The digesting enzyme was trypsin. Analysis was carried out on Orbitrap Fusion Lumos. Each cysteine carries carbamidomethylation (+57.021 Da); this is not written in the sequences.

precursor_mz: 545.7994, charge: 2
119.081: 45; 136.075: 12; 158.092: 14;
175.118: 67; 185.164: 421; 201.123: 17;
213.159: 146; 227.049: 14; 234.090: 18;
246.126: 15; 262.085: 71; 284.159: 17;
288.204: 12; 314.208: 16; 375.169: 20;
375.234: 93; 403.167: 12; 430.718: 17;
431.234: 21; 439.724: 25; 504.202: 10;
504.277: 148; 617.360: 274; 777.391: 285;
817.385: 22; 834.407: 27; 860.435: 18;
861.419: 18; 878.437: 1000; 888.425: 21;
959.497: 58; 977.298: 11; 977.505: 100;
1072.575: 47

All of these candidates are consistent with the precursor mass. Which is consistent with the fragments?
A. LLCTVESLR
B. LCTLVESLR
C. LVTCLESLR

C (LVTCLESLR). b and y ions matched: 5 for A, 6 for B and 11 for C.

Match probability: 0.99
Identified fragments: 158.09: y1-NH3, 175.12: y1, 185.16: a2, 201.12: internal VT, 213.16: b2, 234.09: internal TC-CO, 262.09: internal TC, 288.20: y2, 314.21: b3, 375.17: internal TCL, 375.23: y3, 430.72: y7-H2O++, 439.72: y7++, 504.28: y4, 617.36: y5, 777.39: y6, 860.44: y7-H2O, 861.42: y7-NH3, 878.44: y7, 959.50: y8-H2O, 977.51: y8